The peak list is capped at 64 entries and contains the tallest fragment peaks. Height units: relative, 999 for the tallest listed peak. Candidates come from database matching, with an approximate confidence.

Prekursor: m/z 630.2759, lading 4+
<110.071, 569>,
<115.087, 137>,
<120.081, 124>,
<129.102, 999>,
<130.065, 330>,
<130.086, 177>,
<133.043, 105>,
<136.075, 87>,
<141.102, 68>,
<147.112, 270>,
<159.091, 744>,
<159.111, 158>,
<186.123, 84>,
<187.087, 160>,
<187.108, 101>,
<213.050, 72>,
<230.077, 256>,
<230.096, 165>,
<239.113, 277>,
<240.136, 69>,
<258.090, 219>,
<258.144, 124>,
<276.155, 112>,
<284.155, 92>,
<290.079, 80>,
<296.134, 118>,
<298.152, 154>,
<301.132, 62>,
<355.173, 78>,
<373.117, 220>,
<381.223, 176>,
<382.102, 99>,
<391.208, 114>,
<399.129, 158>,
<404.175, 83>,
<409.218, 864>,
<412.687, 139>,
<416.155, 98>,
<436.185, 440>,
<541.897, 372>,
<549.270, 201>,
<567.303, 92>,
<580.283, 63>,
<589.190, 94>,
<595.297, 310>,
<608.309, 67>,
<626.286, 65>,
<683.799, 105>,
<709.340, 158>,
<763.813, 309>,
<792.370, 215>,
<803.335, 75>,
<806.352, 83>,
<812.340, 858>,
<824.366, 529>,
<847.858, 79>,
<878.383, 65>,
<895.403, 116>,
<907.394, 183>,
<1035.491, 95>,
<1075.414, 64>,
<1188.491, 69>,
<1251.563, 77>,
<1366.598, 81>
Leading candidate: HTGLWNDAPC(+57.02)DSEKDGWIC(+57.02)EK
Match confidence: 99%
Modifications: carbamidomethylation on C10 and carbamidomethylation on C19 | Molecular formula: C107H156N30O37S2 | Monoisotopic mass: 2517.0689 Da | Cleavages seen: 17 of 20 | Protein: C-type lectin domain family 4 member G (CLEC4G, Q6UXB4)
Interpreted peaks:
H immonium 110.071
y1-H2O 129.102
y1-NH3 130.086
C(cam) immonium 133.043
y1 147.112
W immonium 159.091
internal ND 230.077
internal PC(+57.02)-CO 230.096
b2 239.113
internal PC(+57.02) 258.090
y2-H2O 258.144
y2 276.155
internal C(+57.02)E 290.079
b3 296.134
b5^2+ 298.152
b6^2+ 355.173
internal PC(+57.02)D 373.117
a4 381.223
b4-H2O 391.208
b7-NH3^2+ 404.175
b4 409.218
b7^2+ 412.687
internal WND 416.155
y3 436.185
y13^3+ 541.897
y4 549.270
a5 567.303
internal PC(+57.02)DSE 589.190
b5 595.297
y10^2+ 626.286
y11^2+ 683.799
b6 709.340
y12^2+ 763.813
y6 792.370
y13-H2O^2+ 803.335
y13^2+ 812.340
b7 824.366
y14^2+ 847.858
b8-NH3 878.383
b8 895.403
y7 907.394
y8 1035.491
y10 1251.563
y11 1366.598

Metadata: Sample species: Homo sapiens. The sample: material: urine; clinical group: healthy; extract: protein fraction (ultrafiltration retentate, digested); fraction: fraction 7-9; method: LC-MS/MS, Q Exactive. Fragmentation mode: HCD.